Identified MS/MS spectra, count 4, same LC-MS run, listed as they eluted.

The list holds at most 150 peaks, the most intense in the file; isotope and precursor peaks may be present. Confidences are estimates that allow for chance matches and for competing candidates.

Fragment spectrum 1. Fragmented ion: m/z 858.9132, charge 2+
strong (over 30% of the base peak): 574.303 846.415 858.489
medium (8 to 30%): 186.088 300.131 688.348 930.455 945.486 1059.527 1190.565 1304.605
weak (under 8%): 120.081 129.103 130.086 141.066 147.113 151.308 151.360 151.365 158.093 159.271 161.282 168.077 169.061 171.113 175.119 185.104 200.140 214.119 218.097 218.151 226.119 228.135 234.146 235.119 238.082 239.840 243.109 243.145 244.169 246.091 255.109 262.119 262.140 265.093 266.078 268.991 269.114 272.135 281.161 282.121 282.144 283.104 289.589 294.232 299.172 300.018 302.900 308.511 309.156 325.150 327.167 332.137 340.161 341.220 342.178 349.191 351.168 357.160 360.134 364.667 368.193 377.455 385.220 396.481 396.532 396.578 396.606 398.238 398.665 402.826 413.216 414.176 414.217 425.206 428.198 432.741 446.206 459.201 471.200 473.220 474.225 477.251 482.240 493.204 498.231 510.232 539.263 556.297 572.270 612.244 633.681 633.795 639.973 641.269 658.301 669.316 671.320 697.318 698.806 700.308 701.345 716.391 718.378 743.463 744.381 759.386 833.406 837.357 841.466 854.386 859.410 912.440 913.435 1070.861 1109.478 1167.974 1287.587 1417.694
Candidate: NANINMNVSANPQMAK [almost certain, 99%]
Calculated mass: 1715.8083 Da
Annotated peaks:
574.303	y5
846.415	y8
1304.605	y12
186.088	b2
1059.527	y10
300.131	b3
945.486	y9
1190.565	y11
688.348	y6
226.119	internal PQ
759.386	y7
349.191	y3
200.140	y2-18
228.135	internal NI
1287.587	y12-17
413.216	b4
357.160	internal PQM
129.103	y1-18
283.104	b3-17
428.198	internal PQMA
158.093	a2
147.113	y1
218.151	y2
510.232	b5-17
169.061	b2-17
272.135	a3
246.091	internal NM
1417.694	y13
385.220	a4
360.134	internal NMN
671.320	y6-17
473.220	internal NINM
854.386	b8-17
342.178	internal NIN
641.269	b6-17
340.161	internal NPQ
130.086	y1-17
658.301	b6
459.201	internal NMNV
299.172	internal ANI
282.121	b3-18
477.251	y4
471.200	internal NPQM
214.119	internal NV
168.077	b2-18
218.097	internal NM-28
474.225	internal NINM M+1
414.217	b4 M+1

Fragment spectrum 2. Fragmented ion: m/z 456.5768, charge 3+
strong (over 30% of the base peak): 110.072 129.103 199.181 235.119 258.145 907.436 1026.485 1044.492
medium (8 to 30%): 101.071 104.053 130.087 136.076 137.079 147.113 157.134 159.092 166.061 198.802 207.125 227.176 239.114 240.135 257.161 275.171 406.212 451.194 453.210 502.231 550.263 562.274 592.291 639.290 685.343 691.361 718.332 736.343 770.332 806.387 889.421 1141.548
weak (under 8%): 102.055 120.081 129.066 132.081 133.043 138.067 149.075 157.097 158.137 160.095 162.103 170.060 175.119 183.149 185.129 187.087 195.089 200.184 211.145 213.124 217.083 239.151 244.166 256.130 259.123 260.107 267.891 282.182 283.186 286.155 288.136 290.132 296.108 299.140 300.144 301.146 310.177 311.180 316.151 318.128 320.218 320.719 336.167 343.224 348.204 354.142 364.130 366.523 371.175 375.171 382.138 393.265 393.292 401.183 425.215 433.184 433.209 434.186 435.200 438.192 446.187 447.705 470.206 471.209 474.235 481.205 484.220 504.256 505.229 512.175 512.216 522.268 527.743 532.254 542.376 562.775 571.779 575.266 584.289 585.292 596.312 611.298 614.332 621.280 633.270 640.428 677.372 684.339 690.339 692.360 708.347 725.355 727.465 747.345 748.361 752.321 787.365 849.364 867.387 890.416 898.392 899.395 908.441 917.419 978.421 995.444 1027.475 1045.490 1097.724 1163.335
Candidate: ILPHTDVWMQK [almost certain, 99%]
Calculated mass: 1366.7067 Da
Annotated peaks:
199.181	a2
235.119	internal PH
907.436	y7
1044.492	y8
1026.485	y8-18
110.072	Imm-H
129.103	y1-18
258.145	y2-17
159.092	Imm-W
147.113	y1
406.212	y3
451.194	internal PHTD
592.291	y4
130.087	y1-17
1141.548	y9
550.263	internal PHTDV
806.387	y6
104.053	Imm-M
736.343	internal PHTDVW
207.125	internal PH-28
691.361	y5
275.171	y2
227.176	b2
562.274	y9-18^2+
257.161	y2-18
889.421	y7-18
502.231	internal TDVW
453.210	internal HTDV
101.071	Imm-Q
239.114	internal HT
260.107	internal MQ
354.142	internal HTD
316.151	internal TDV
286.155	internal VW
908.441	y7 M+1
575.266	y4-17
401.183	internal DVW
692.360	y5 M+1
290.132	internal WM-28
1027.475	y8-17
336.167	internal PHT
200.184	a2 M+1
890.416	y7-18 M+1
318.128	internal WM
562.775	y9-18^2+ M+1
217.083	internal TD
288.136	y4-17^2+
211.145	internal LP
446.187	internal WMQ
183.149	internal LP-28
160.095	Imm-W M+1
348.204	internal LPH
1045.490	y8 M+1

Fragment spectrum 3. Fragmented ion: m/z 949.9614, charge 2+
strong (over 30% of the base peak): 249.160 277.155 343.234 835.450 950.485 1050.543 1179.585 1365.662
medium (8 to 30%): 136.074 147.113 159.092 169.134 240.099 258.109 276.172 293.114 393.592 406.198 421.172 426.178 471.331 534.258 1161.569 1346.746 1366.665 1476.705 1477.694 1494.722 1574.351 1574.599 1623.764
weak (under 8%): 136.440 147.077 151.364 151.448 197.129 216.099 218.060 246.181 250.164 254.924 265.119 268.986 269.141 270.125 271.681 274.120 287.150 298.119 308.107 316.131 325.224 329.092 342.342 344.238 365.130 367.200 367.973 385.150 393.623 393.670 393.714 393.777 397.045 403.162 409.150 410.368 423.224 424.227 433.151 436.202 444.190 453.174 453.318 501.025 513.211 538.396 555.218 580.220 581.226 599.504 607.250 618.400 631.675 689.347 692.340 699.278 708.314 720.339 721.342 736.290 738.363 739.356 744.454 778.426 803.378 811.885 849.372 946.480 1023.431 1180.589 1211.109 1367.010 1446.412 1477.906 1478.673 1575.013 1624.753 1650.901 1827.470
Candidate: IYEQWESQGC(cam)FKPVK [almost certain, 99%]
Calculated mass: 1897.9033 Da
Annotated peaks:
1050.543	y9
1365.662	y11
249.160	a2
1179.585	y10
343.234	y3
835.450	y7
277.155	b2
136.074	Imm-Y
421.172	internal YEQ
1476.705	y12-17
147.113	y1
471.331	y4
406.198	b3
1161.569	y10-18
293.114	internal YE
258.109	internal EQ
1366.665	y11 M+1
159.092	Imm-W
276.172	internal FK
426.178	internal EQW-18
169.134	internal PV-28
240.099	internal EQ-18
534.258	b4
1180.589	y10 M+1
433.151	internal SQGC(cam)
946.480	y8-17
692.340	a5
607.250	internal YEQW
738.363	y12-18^2+
197.129	internal PV
316.131	internal WE
218.060	internal GC(cam)
444.190	internal EQW
720.339	b5
778.426	y6
436.202	internal C(cam)FK
325.224	y3-18
849.372	b6
365.130	internal GC(cam)F
803.378	y13-17^2+
811.885	y13^2+
265.119	internal YE-28
298.119	internal WE-18
385.150	internal WES-18
246.181	y2
453.318	y4-18
403.162	internal WES
618.400	y5
721.342	b5 M+1
216.099	internal SQ
344.238	y3 M+1
308.107	internal C(cam)F
250.164	a2 M+1

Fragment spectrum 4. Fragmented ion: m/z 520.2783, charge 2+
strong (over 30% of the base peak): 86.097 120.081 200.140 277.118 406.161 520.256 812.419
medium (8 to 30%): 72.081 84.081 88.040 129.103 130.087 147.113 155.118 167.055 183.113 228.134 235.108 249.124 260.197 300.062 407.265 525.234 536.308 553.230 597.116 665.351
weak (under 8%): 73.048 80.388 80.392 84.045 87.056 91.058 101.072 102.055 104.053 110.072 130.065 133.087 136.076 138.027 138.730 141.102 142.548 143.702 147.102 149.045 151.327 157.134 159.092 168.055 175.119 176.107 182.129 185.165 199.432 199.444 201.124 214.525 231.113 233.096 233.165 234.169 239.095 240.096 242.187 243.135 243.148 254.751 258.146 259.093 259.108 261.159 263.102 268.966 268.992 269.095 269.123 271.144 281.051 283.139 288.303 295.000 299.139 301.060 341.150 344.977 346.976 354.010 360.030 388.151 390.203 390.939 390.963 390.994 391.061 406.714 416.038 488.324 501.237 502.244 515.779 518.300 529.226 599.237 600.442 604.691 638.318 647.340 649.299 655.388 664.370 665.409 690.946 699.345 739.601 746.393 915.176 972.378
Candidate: NIFEEFIK [almost certain, 99%]
Calculated mass: 1038.5386 Da
Annotated peaks:
200.140	a2
86.097	Imm-L/I
812.419	y6
406.161	internal FEE
120.081	Imm-F
277.118	internal FE
553.230	internal FEEF
665.351	y5
147.113	y1
129.103	y1-18
536.308	y4
407.265	y3
249.124	internal FE-28
260.197	y2
84.081	Imm-K-17
130.087	y1-17
228.134	b2
259.093	internal EE
233.165	internal IF-28
388.151	internal FEE-18
390.203	internal IFE
87.056	a1
647.340	y5-18
518.300	y4-18
102.055	Imm-E
261.159	internal IF
242.187	y2-18
259.108	internal FE-18
84.045	Imm-E-18
406.714	y6^2+
234.169	internal IF-28 M+1

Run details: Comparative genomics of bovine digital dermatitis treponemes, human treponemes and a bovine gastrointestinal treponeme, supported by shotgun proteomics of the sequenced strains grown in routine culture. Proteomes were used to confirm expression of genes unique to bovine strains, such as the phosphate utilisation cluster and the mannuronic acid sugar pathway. The sample: organism: Treponema phagedenis; material: cell pellet. Proteins were cut into peptides with trypsin. The instrument in this experiment was Q Exactive.